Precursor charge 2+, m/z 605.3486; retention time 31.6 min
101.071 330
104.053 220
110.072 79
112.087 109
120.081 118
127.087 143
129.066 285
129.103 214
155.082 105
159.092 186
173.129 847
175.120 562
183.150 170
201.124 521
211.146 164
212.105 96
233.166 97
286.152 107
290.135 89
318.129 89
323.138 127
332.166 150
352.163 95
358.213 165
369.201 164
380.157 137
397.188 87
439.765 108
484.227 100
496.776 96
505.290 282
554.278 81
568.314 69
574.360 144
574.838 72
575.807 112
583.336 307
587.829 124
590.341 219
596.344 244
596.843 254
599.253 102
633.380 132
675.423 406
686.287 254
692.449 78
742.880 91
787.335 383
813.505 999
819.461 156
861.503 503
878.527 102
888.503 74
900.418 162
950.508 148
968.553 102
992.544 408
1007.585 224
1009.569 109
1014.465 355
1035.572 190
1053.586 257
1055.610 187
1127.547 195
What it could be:
1. GPGGQPMLLALR [90%]
Modifications: none
Molecular formula: C53H92N16O14S
Monoisotopic mass: 1208.6700 Da
Share of listed intensity explained: 28%
Cleavages seen: 4 of 11
From protein: Phosphoenolpyruvate synthase (C3Y92_03290, A0A4P6HMJ4)
Fragment matches: 175.120 = y1; 813.505 = y7; 1055.610 = y10; 155.082 = b2; 212.105 = b3; 397.188 = b5; 1035.572 = b11; 380.157 = b5-17; 127.087 = a2; 596.344 = precursor-18^2+; 101.071 = imm Q; 104.053 = imm M; 112.087 = imm R-17; 596.843 = precursor-18^2+ 13C

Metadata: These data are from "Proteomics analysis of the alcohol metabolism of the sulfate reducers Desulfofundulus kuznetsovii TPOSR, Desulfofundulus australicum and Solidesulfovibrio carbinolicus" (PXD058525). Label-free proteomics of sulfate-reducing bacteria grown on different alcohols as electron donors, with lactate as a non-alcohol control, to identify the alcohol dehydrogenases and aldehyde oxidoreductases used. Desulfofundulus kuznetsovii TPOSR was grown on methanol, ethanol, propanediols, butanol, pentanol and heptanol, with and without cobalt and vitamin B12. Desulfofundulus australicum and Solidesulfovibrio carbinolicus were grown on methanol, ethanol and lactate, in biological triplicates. Sample details: material: cells; genotype: wild type; treatment: electron donor: methanol; dose: 20 mM; medium: sulfate basal medium with cobalt and vitamin B12; time: mid-exponential phase. The protease here was trypsin. Mass spectrometer Orbitrap Exploris 480, fragmentation HCD.